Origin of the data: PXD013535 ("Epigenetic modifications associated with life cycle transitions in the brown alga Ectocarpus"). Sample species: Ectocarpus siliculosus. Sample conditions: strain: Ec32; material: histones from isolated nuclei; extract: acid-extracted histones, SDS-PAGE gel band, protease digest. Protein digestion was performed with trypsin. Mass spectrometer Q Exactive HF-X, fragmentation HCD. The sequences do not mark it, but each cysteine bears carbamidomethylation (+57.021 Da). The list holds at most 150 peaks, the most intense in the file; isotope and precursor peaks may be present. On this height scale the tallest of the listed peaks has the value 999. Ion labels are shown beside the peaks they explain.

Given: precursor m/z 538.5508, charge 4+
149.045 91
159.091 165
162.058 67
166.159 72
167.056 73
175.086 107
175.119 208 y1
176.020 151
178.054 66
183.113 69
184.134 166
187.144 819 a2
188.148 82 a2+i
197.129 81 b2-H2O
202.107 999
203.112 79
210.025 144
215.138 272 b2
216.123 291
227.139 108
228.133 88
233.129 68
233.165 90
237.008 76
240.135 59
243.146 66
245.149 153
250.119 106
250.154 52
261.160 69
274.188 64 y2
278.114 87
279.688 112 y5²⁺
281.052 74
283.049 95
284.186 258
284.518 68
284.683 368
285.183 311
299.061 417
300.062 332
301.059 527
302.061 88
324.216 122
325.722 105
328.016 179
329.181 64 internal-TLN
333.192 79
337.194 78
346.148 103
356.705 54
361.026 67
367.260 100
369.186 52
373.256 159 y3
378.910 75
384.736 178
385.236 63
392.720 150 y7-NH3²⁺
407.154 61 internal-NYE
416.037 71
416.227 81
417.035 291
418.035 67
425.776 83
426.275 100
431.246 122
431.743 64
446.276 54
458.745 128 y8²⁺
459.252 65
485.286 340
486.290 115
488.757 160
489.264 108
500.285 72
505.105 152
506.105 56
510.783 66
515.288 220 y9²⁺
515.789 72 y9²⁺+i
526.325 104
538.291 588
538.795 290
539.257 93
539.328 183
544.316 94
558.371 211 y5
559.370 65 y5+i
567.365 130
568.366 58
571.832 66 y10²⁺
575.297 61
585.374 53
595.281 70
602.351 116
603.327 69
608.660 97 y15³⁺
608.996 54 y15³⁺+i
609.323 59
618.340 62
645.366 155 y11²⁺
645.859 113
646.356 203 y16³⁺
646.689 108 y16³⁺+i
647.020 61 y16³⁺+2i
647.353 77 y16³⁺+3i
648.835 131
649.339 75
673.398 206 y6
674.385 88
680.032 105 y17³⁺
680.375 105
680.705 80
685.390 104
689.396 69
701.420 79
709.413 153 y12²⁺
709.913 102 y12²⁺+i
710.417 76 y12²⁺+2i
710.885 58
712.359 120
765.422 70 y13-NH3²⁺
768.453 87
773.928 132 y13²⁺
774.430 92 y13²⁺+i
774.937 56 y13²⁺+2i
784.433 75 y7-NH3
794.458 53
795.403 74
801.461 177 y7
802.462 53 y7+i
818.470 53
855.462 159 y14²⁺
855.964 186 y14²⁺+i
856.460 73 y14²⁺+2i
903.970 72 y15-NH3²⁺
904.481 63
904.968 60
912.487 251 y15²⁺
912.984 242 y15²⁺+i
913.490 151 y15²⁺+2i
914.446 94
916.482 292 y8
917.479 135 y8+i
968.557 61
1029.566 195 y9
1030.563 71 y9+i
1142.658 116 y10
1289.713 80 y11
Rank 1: ITLNYEKFLLDQDGKVVR - very strong
Modified residues: none
Molecular formula: C98H159N25O29
Calculated mass: 2150.1736 Da
Precursor error: +0.3 ppm
Share of listed intensity explained: 35%
Bond coverage: 16 of 17
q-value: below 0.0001
Protein match: Glutathione peroxidase (GPX, D7G2W3)
Protein's organism: Ectocarpus siliculosus
Neutral mass: 2150.174 Da